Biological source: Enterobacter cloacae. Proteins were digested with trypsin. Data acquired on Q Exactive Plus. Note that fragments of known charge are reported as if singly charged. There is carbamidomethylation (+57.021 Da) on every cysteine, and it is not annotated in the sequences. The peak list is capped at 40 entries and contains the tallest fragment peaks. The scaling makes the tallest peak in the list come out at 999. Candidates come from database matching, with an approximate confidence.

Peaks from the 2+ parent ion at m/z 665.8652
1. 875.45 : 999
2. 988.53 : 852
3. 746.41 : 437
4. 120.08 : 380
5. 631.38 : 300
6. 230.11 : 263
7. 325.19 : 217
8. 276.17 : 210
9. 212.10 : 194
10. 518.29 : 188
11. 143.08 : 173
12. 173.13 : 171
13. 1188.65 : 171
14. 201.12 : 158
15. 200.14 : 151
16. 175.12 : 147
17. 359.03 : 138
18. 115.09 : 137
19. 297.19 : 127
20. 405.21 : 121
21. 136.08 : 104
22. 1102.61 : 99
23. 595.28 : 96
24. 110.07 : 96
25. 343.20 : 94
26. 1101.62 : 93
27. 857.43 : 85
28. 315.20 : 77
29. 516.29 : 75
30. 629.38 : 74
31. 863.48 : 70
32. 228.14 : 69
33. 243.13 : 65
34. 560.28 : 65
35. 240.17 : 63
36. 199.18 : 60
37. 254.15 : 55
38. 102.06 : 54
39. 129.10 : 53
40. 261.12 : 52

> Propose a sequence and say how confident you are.
AASLLEDILETR (confident)

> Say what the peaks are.
y7 (875.45); y8 (988.53); y6 (746.41); y5 (631.38); b3 (230.11); b4-H2O (325.19); y2 (276.17); b3-H2O (212.10); y4 (518.29); b2 (143.08); SL-CO internal (173.13); y10 (1188.65); SL internal (201.12); y1 (175.12); a2 (115.09); y3 (405.21); b4 (343.20); y9 (1101.62); y7-H2O (857.43); a4 (315.20); LE internal (243.13); imm. E (102.06)

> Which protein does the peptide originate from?
Flagellar motor switch protein FliG (fliG, A0A7H8UFI8), residues 91 to 102.

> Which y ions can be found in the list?
y1, y2, y3, y4, y5, y6, y7, y8, y9 and y10.

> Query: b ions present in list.
b2, b3 and b4.

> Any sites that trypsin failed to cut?
Missed sites: 0.